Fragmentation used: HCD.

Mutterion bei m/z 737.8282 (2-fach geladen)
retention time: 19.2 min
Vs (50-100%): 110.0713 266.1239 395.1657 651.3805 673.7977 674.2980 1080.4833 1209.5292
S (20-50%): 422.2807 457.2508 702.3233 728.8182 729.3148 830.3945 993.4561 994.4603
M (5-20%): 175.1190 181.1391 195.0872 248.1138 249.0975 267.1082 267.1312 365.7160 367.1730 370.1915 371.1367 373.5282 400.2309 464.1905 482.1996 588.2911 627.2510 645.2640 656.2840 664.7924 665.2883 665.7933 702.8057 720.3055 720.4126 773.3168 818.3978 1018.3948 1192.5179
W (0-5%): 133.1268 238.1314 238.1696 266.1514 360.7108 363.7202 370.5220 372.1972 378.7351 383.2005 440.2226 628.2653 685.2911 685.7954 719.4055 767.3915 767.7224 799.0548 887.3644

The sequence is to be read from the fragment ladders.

A neutral mass of 1473.642 Da follows from the precursor at m/z 737.8282 with charge 2+.

Reading the y ions from the C-terminus, with water plus a proton (19.018) as the start:
y1 175.1190: +156.1012 = R
y3 400.2309: +225.1119 = a mass that would fit P + Q
y4 457.2508: +57.0199 = G
y5 588.2911: +131.0403 = M
y6 702.3233: +114.0322 = N
y7 830.3945: +128.0712 = Q
y8 993.4561: +163.0616 = Y
y9 1080.4833: +87.0272 = S
y10 1209.5292: +129.0459 = E
Gap from the last y ion to MH+: 265.12 = a mass that would fit H + Q

Start at 1.007 (a proton) and follow the b series from the N-terminus:
b ion 266.1239: +265.1166 = a mass that would fit H + Q
b ion 395.1657: +129.0418 = E
b ion 482.1996: +87.0339 = S
b ion 645.2640: +163.0644 = Y
b ion 773.3168: +128.0528 = Q
b ion 887.3644: +114.0476 = N
b ion 1018.3948: +131.0304 = M

What the steps support is [gap 265.1166]ESYQNMG[gap 225.1119]R; they leave the rest open.

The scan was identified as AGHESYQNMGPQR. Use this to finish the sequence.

The gap of 265.1166 is AGH, calculated 265.117.
The gap of 225.1119 is PQ, calculated 225.111.
The whole peptide comes to 1473.642 Da, against 1473.642 measured.

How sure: very strong
Peak assignments: 175.1190 y1 | 400.2309 y3 | 457.2508 y4 | 588.2911 y5 | 702.3233 y6 | 830.3945 y7 | 993.4561 y8 | 1080.4833 y9 | 1209.5292 y10 | 673.7977 y11(2+) | 266.1239 b3 | 395.1657 b4 | 482.1996 b5 | 645.2640 b6 | 773.3168 b7 | 887.3644 b8 | 1018.3948 b9 | 383.2005 y3-NH3 | 440.2226 y4-NH3 | 1192.5179 y10-NH3 | 664.7924 y11-H2O(2+) | 665.2883 y11-NH3(2+) | 248.1138 b3-H2O | 464.1905 b5-H2O | 627.2510 b6-H2O | 238.1314 a3 | 367.1730 a4 | 728.8182 prec-H2O(2+) | 729.3148 prec-NH3(2+) | 195.0872 int GH | 249.0975 int HE-H2O | 267.1082 int HE | 110.0713 imm H | 665.7933 y11-NH3(2+) iso1 | 674.2980 y11(2+) iso1 | 994.4603 y8 iso1